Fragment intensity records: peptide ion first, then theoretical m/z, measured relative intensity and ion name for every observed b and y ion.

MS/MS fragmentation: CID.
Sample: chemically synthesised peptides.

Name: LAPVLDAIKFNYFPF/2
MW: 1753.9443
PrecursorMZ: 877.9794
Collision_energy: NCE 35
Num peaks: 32
263.139 21 y2
282.181 2 b3
381.250 2 b4
410.207 33 y3
494.334 7 b5
538.284 3 y8++
573.271 3 y4
591.848 2 b11++
609.361 10 b6
673.379 9 b12++
680.398 16 b7
687.314 5 y5
737.392 10 y12++
785.919 69 y13++
793.482 28 b8
795.440 100 b14++
821.437 16 y14++
834.382 12 y6
921.577 6 b9
962.477 20 y7
1068.645 8 b10
1075.561 8 y8
1146.598 6 y9
1182.688 9 b11
1261.625 6 y10
1345.751 63 b12
1374.709 3 y11
1473.778 1 y12
1492.820 77 b13
1570.830 1 y13
1589.873 1 b14
1641.868 1 y14

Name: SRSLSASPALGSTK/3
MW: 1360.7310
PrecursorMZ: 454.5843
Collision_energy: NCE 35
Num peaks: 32
147.113 1 y1
168.100 1 y3++
244.140 1 b2
248.160 1 y2
253.153 1 y5++
266.148 1 b5++
301.666 3 b6++
331.172 12 b3
335.193 2 y3
337.198 100 y7++
345.182 39 b7++
380.714 20 y8++
392.214 26 y4
393.709 9 b8++
416.232 3 y9++
429.227 9 b9++
444.257 2 b4
459.748 1 y10++
485.769 19 b10++
505.298 12 y5
514.280 2 b11++
531.289 4 b5
576.335 7 y6
602.326 11 b6
608.320 1 b13++
637.857 1 y13++
673.388 52 y7
689.358 41 b7
760.420 4 y8
831.457 1 y9
857.448 2 b9
918.489 1 y10

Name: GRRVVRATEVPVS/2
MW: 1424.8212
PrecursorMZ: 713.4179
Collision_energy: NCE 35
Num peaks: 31
205.118 1 y2
214.130 2 b2
302.171 12 y3
362.738 7 b6++
370.231 4 b3
398.257 4 b7++
401.239 8 y4
429.738 1 y8++
448.780 5 b8++
469.299 6 b4
479.272 1 y9++
513.302 54 b9++
530.282 2 y5
562.836 25 b10++
568.368 4 b5
606.857 51 y11++
611.362 16 b11++
631.330 2 y6
660.897 100 b12++
684.907 10 y12++
702.367 3 y7
724.469 5 b6
795.506 2 b7
858.468 4 y8
896.554 1 b8
957.536 6 y9
1025.596 2 b9
1056.605 13 y10
1124.665 2 b10
1212.706 12 y11
1320.786 1 b12

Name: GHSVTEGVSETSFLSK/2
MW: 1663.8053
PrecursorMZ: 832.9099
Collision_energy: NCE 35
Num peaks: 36
234.145 3 y2
282.120 6 b3
347.229 6 y3
381.188 7 b4
384.188 1 b8++
482.236 10 b5
492.225 1 b10++
494.297 11 y4
499.264 1 y9++
581.329 15 y5
586.265 1 b12++
592.296 1 y11++
611.278 29 b6
659.799 4 b13++
668.300 12 b7
682.377 26 y6
692.354 2 y13++
716.341 3 b14++
759.857 15 b15++
767.368 73 b8
804.399 37 y15++
811.420 33 y7
854.400 11 b9
898.452 100 y8
983.443 12 b10
997.520 20 y9
1054.542 97 y10
1084.491 9 b11
1171.523 7 b12
1183.584 38 y11
1284.632 77 y12
1318.591 11 b13
1383.700 54 y13
1431.675 19 b14
1470.732 66 y14
1518.707 6 b15

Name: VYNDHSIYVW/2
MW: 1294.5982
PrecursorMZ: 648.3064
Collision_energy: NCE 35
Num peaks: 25
205.097 20 y1
263.139 5 b2
304.166 14 y2
315.138 1 b5++
358.654 1 b6++
377.182 1 b3
415.196 1 b7++
460.219 1 y7++
467.229 7 y3
492.209 1 b4
496.727 8 b8++
517.241 1 y8++
546.261 22 b9++
580.313 1 y4
598.772 3 y9++
629.268 2 b5
667.345 1 y5
716.300 1 b6
804.404 1 y6
829.384 19 b7
919.431 1 y7
992.447 34 b8
1033.474 3 y8
1091.516 100 b9
1196.537 1 y9